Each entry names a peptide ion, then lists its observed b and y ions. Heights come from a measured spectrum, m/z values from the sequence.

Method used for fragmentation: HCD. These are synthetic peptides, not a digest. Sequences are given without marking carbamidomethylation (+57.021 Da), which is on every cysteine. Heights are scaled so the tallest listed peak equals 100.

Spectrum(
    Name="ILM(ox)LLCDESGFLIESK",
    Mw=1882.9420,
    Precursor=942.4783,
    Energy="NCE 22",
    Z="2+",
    masses=[147.113,227.175,234.145,363.187,374.211,476.271,487.295,589.356,600.379,736.424,760.410,793.445,829.394,875.437,880.477,885.936,1004.479,1009.520,1091.511,1124.547,1148.533,1284.578,1295.601,1397.662,1408.685,1510.746,1521.769,1650.812,1657.781],
    heights=[4.1,4.1,24.8,50.3,41.7,21.3,40.7,16.9,48.2,18.5,14.5,19.0,50.4,7.7,16.6,14.2,11.8,11.2,8.2,28.4,3.9,100.0,16.3,37.4,21.5,30.7,30.4,12.0,4.8],
    label=["y1","b2","y2","y3","b3","y4","b4","y5","b5","y6","b6","y7","y14 2+","b7","y8","y15 2+","b8","y9","b9","y10","b10","y11","b11","y12","b12","y13","b13","b14","y14"]
)

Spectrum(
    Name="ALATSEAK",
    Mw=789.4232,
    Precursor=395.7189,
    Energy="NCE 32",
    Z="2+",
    masses=[147.113,185.128,218.150,256.166,347.193,434.225,535.272,606.309,719.393],
    heights=[45.8,38.0,35.9,1.8,5.4,20.3,24.6,100.0,3.1],
    label=["y1","b2","y2","b3","y3","y4","y5","y6","y7"]
)

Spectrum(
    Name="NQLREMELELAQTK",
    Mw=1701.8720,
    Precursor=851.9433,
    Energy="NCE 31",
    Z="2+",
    masses=[147.113,243.109,248.160,376.219,447.256,451.213,507.755,560.340,572.277,628.819,689.383,772.377,901.420,1014.504,1143.546,1256.630,1327.667,1455.726],
    heights=[31.9,8.5,89.2,12.9,54.3,8.0,10.2,30.7,67.4,12.9,14.1,8.3,50.2,34.3,100.0,42.8,69.2,41.3],
    label=["y1","b2","y2","y3","y4","b7 2+","b8 2+","y5","b9 2+","b10 2+","y6","b6","b7","b8","b9","b10","b11","b12"]
)

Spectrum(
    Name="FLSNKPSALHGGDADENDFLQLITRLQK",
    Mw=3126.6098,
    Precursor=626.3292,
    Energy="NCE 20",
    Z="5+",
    masses=[147.113,261.160,275.171,323.206,348.192,371.577,379.748,420.599,436.290,442.226,458.942,465.905,496.956,500.319,504.248,539.970,547.262,548.301,556.861,578.312,585.276,590.330,605.322,623.618,630.395,645.404,662.836,678.348,687.909,698.354,744.930,755.868,758.488,809.452,814.419,820.389,866.965,871.572,877.411,934.924,1008.458,1017.019],
    heights=[2.5,43.0,1.3,1.4,1.6,4.1,4.8,9.3,7.1,2.1,3.1,2.5,12.9,37.8,16.7,4.0,17.2,2.6,92.7,1.4,9.1,3.1,1.5,14.2,100.0,4.2,7.1,1.4,85.8,17.4,64.2,86.5,2.8,12.3,2.1,68.9,3.2,1.8,9.3,30.2,6.6,2.3],
    label=["y1","b2","y2","y5 2+","b3","y9 3+","y6 2+","y10 3+","y7 2+","b13 3+","y11 3+","b14 3+","y12 3+","y8 2+","b15 3+","y13 3+","b16 3+","b10 2+","y9 2+","y14 3+","b17 3+","b5","b12 2+","b18 3+","y10 2+","y5","b13 2+","y18 3+","y11 2+","b14 2+","y12 2+","b15 2+","y6","y13 2+","y22 3+","b16 2+","y14 2+","y7","b17 2+","b18 2+","b19 2+","y18 2+"]
)

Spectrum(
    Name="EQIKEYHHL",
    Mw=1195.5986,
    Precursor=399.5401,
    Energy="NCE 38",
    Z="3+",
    masses=[132.102,136.078,203.614,269.161,285.145,406.220,413.714,569.283,698.326,826.421],
    heights=[12.8,37.7,1.1,100.0,4.6,23.1,5.5,8.8,13.5,6.4],
    label=["y1","Y immonium","y3 2+","y2","y4 2+","y3","y6 2+","y4","y5","y6"]
)

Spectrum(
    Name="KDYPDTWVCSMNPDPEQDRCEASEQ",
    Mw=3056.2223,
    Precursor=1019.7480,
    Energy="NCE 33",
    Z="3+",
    masses=[147.076,244.129,276.119,363.151,407.193,434.188,453.703,503.237,619.272,674.775,720.320,749.310,780.815,879.362,906.399,994.389,1005.468,1122.448,1165.498,1251.491,1252.530,1348.543,1383.571,1497.614,1560.623],
    heights=[100.0,18.2,9.6,10.7,30.8,4.1,6.4,5.3,19.6,23.6,23.5,3.7,13.3,28.7,44.9,15.5,29.6,17.2,11.2,4.0,12.5,80.8,5.0,3.6,7.0],
    label=["y1","b2","y2","y3","b3","y4","b7 2+","b8 2+","b5","y11 2+","b6","b12 2+","y13 2+","y7","b7","y8","b8","y9","b9","y10","b10","y11","b11","b12","y13"]
)

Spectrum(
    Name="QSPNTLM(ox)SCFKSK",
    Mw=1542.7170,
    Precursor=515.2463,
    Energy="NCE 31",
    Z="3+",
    masses=[147.113,216.098,234.145,313.151,335.173,362.240,378.689,452.207,508.749,559.273,616.294,641.325,664.820,669.339,708.336,756.371,903.406,1016.490,1117.538],
    heights=[55.1,34.0,29.0,16.9,5.1,9.6,11.2,26.1,24.4,24.1,37.9,7.3,100.0,20.3,18.2,56.4,58.6,6.1,9.2],
    label=["y1","b2","y2","b3","y5 2+","y3","y6 2+","y7 2+","y8 2+","y9 2+","y10 2+","b6","y11 2+","y5","y12 2+","y6","y7","y8","y9"]
)

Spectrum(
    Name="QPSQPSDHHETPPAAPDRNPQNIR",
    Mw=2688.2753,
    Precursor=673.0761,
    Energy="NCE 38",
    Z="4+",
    masses=[175.119,226.119,313.151,394.211,449.254,482.592,555.294,590.813,604.975,626.331,627.357,650.661,674.858,718.014,723.384,741.400,750.365,763.353,773.908,838.429,906.959,975.488,1076.518,1125.044],
    heights=[43.3,88.5,13.3,5.2,32.3,10.7,12.9,10.1,13.9,4.6,18.0,18.5,39.7,9.5,100.0,8.8,76.4,5.8,52.5,63.7,60.7,26.9,7.2,25.1],
    label=["y1","b2","b3","y10 3+","y7 2+","y13 3+","y9 2+","y10 2+","y16 3+","y11 2+","y5","y17 3+","y12 2+","y19 3+","y13 2+","y6","y20 3+","b21 3+","y14 2+","y15 2+","y16 2+","y17 2+","y19 2+","y20 2+"]
)